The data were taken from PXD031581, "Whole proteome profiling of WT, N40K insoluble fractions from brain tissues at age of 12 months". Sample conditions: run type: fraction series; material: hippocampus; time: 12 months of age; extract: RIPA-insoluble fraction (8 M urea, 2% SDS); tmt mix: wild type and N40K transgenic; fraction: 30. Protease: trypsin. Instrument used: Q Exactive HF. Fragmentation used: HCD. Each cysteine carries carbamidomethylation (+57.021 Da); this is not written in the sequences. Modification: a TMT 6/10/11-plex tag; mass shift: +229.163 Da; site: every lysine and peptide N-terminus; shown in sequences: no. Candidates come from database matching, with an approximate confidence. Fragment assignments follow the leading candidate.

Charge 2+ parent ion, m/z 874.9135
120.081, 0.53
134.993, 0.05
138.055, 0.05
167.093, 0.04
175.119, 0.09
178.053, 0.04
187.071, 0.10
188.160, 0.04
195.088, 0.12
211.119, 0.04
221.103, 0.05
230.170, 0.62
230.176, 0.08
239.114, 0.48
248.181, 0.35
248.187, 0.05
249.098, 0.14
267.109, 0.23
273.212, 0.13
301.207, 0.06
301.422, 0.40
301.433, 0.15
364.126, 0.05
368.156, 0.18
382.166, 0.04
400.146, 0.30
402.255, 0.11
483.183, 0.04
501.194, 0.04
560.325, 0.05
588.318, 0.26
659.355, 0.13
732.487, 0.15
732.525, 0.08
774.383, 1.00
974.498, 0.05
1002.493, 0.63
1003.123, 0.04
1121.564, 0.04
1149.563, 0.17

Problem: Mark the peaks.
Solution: b6 (774.383); b8 (1002.493); cleaved tag (230.170); imm. F (120.081); TH internal (239.114); y3 (400.146); b4 (588.318); HE internal (267.109); THE internal (368.156); b9 (1149.563); HE-H2O internal (249.098); b5 (659.355); a1 (273.212); b2 (402.255); GE internal (187.071); b1 (301.207); a4 (560.325); TH-H2O internal (221.103); a8 (974.498); TH-CO internal (211.119); a9 (1121.564); y4-H2O (483.183); y4 (501.194)

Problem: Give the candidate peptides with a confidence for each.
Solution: ATGEADVEFVTHED - near certain

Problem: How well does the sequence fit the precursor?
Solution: The expected m/z is 874.9125, making the error +1.2 ppm.

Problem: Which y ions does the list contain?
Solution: y3 and y4.

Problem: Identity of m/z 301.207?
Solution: m/z 301.207 is b1: the first residue (A), charge 1+.

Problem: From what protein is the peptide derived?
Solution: Heterogeneous nuclear ribonucleoprotein H3 (Hnrnph3, D3Z3N4), residues 233 to 246.